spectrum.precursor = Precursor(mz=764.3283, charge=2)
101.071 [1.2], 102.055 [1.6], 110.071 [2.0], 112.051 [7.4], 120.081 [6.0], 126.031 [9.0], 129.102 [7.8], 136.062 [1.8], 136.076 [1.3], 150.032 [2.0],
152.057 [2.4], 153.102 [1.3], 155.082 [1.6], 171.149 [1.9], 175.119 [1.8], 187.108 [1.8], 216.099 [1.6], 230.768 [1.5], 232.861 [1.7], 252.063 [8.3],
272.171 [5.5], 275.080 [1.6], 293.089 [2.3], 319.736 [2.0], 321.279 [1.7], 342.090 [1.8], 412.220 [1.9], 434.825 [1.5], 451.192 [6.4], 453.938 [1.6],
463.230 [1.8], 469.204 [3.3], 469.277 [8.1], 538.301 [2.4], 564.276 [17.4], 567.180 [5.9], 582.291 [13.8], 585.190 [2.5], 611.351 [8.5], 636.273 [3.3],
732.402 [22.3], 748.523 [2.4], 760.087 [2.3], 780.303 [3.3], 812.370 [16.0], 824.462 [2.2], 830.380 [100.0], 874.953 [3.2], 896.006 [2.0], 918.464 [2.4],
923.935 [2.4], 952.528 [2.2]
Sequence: TS[+79.9663]SQTIPPS[+79.9663]PGPAK
Posterior probability: 0.45
Close rivals: TSS[+79.9663]QTIPPS[+79.9663]PGPAK, 0.25; T[+79.9663]SSQTIPPS[+79.9663]PGPAK, 0.15
The peaks do not settle the modification site.
Taxon: Exaiptasia diaphana
Identified fragments for the first candidate: 830.380 [y8+], 732.402 [y8-H3PO4+], 812.370 [y8-H2O+], 469.277 [y5+], 129.102 [y1-H2O+], 567.180 [b5-H2O+], 636.273 [y6+], 585.190 [b5+], 538.301 [y6-H3PO4+], 463.230 [y9-H2O++], 216.099 [int SQ], 155.082 [int PG], 101.071 [Imm-Q]

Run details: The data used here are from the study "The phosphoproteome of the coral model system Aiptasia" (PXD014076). The biological material was derived from Exaiptasia diaphana. Conditions of this sample: material: whole anemones; extract: TiO2 phosphopeptide enrichment after high pH fractionation. Proteins were cut into peptides with trypsin. Fragment m/z values are singly charged equivalents where a charge could be assigned, and as recorded otherwise.